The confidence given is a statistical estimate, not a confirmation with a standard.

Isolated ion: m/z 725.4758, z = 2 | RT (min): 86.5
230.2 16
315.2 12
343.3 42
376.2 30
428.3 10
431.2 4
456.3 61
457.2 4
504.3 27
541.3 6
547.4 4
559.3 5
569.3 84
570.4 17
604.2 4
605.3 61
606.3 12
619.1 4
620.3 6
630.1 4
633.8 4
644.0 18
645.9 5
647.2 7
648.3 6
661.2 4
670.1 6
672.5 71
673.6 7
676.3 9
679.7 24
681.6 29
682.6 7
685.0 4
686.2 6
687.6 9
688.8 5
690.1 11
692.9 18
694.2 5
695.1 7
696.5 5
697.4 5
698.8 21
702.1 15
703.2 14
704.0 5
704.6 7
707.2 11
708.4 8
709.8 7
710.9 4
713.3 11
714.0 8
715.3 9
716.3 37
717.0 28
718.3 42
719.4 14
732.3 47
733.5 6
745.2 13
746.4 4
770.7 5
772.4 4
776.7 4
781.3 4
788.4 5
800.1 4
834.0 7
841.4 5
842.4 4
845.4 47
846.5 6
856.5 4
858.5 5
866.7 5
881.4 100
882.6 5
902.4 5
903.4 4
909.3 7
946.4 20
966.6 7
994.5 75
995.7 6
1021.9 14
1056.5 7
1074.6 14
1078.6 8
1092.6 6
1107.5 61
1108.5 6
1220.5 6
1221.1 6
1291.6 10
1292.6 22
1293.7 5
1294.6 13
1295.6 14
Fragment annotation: 315.2 = a(1); 343.3 = b(1); 376.2 = y(1); 428.3 = a(2); 456.3 = b(2); 457.2 = b(2) M+1; 504.3 = y(2); 541.3 = a(3); 569.3 = b(3); 570.4 = b(3) M+1; 605.3 = y(3); 606.3 = y(3) M+1; 716.3 = prec-H2O++; 718.3 = y(4); 719.4 = y(4) M+1; 732.3 = b(4); 733.5 = b(4) M+1; 845.4 = b(5); 846.5 = b(5) M+1; 881.4 = y(5); 946.4 = b(6); 994.5 = y(6); 1056.5 = b(7)-H2O; 1074.6 = b(7); 1107.5 = y(7); 1108.5 = y(7) M+1
Interpretation: [TMT6plex]-LILYLTQK[TMT6plex]
P(correct): 99%
Formula: C64[13C]8H122N12[15N]2O16; Error: -0.1 ppm; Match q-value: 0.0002; Order taken from the database: none

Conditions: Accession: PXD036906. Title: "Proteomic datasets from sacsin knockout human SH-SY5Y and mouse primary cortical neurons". The material is from Mus musculus. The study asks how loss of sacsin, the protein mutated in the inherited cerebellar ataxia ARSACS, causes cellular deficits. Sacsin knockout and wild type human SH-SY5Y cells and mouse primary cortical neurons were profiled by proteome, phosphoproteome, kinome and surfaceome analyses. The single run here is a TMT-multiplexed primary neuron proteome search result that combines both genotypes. The peptides result from digestion with trypsin. Ion dissociation was performed by CID. Fragment m/z values are accurate only to about 0.5.